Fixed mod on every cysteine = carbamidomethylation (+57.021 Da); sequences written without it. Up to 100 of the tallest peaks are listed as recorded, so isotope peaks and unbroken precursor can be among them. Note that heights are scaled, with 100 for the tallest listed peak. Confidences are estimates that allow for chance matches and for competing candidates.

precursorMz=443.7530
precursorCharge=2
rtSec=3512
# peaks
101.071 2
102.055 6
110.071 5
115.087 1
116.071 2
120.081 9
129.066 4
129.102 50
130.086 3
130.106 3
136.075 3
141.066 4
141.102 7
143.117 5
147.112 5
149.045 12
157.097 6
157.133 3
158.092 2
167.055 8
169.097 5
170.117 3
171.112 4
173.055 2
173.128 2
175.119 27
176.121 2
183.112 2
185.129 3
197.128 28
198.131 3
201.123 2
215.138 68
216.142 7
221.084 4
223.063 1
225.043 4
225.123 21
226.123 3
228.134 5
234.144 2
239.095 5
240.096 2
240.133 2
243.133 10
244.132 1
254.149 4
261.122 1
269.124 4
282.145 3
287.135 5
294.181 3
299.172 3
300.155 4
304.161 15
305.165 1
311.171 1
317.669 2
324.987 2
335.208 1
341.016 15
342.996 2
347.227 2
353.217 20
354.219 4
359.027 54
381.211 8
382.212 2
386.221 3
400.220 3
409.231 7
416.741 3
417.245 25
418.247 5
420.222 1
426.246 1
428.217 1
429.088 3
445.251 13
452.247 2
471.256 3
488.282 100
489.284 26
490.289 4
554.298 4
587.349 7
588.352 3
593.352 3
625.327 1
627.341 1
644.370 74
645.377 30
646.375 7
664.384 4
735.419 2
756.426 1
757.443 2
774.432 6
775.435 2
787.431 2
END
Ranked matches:
#1 ELGVAIER (very strong)
Molecular formula: C38H67N11O13
Error: -0.6 ppm
Matched intensity: 65%
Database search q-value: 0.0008
Observed mass: 885.491 Da
Residues whose order the peaks leave open: E1-L2
Assignments: 102.055 is a1; 129.102 is GV-28 internal; 130.106 is GV-28 internal M+1; 143.117 is LG-28 internal; 157.097 is GV internal; 157.133 is AI-28 internal; 158.092 is y1-17; 171.112 is LG internal; 175.119 is y1; 176.121 is y1 M+1; 185.129 is AI internal; 215.138 is a2; 216.142 is a2 M+1; 225.123 is b2-18; 228.134 is GVA internal; 243.133 is b2; 282.145 is b3-18; 287.135 is y2-17; 294.181 is y5^2+; 300.155 is b3; 304.161 is y2; 305.165 is y2 M+1; 381.211 is b4-18; 382.212 is b4-18 M+1; 400.220 is y3-17; 417.245 is y3; 418.247 is y3 M+1; 452.247 is b5-18; 471.256 is y4-17; 488.282 is y4; 489.284 is y4 M+1; 490.289 is y4 M+2; 587.349 is y5; 588.352 is y5 M+1; 627.341 is y6-17; 644.370 is y6; 645.377 is y6 M+1; 646.375 is y6 M+2

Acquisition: Cleaved with trypsin. Acquired on Q Exactive HF with HCD.